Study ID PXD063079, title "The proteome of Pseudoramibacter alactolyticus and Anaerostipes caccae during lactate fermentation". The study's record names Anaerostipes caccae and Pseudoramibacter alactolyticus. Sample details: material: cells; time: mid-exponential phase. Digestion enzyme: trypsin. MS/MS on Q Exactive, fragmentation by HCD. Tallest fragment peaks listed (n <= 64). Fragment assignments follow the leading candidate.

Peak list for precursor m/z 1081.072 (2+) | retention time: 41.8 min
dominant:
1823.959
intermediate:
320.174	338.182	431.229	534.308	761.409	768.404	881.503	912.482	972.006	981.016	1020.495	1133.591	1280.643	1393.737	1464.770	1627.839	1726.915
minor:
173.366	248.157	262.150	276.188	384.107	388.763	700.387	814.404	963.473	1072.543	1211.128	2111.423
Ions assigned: y(2) at 262.150; y(6) at 761.409; y(8) at 963.473; y(9) at 1020.495; y(10) at 1133.591; y(11) at 1280.643; y(12) at 1393.737; y(13) at 1464.770; y(14) at 1627.839; y(15) at 1726.915; y(16) at 1823.959; y(16)++ at 912.482; y(17)++ at 981.016; b(3) at 338.182; b(5) at 534.308; b(7) at 768.404; b(8) at 881.503; y(17)-H2O++ at 972.006; b(3)-H2O at 320.174; precursor-NH3++ at 1072.543; int PVYA at 431.229
Peptide call: ISHPVYALFIGSDIKEESR
Probability correct: 99%
Also possible: none in contention
PTMs: none
Backbone bonds with an ion: 12 of 18
Protein match: Electron transfer flavoprotein FAD-binding domain protein (etfA, B0MCR0)
Organism: Anaerostipes caccae
Observed mass: 2160.129 Da
Order not shown by the fragments: I1-S2, S12-D13, I14-E17, S18-R19